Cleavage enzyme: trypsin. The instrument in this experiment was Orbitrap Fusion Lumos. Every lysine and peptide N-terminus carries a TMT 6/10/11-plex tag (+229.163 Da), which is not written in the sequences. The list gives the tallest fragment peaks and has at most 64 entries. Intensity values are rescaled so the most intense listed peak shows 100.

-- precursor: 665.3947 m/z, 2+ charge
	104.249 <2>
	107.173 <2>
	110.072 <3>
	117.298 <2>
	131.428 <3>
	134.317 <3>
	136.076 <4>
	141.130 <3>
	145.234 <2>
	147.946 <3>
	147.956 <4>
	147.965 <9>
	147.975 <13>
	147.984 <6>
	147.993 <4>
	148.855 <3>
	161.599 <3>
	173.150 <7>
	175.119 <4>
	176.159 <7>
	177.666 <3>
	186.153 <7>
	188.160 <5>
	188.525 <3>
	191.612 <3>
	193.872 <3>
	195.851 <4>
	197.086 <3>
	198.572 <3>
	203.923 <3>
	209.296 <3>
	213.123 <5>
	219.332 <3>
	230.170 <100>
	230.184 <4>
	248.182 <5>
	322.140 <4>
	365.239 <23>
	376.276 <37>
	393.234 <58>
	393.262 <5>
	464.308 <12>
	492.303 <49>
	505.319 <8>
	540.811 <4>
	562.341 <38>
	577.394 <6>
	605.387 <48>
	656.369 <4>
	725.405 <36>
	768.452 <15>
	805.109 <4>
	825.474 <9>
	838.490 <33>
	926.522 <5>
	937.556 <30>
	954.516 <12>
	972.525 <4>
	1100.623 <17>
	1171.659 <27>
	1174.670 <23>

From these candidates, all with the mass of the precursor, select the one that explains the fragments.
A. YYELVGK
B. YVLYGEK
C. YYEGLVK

B - YVLYGEK. Count of matched b and y ions: 4 for A, 12 for B and 4 for C.

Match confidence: 0.99
Fragment annotation:
136.076 immonium Y
230.170 cleaved tag
365.239 a1
376.276 y1
393.234 b1
464.308 a2
492.303 b2
505.319 y2
562.341 y3
577.394 a3
605.387 b3
725.405 y4
768.452 b4
825.474 b5
838.490 y5
926.522 a6
937.556 y6
954.516 b6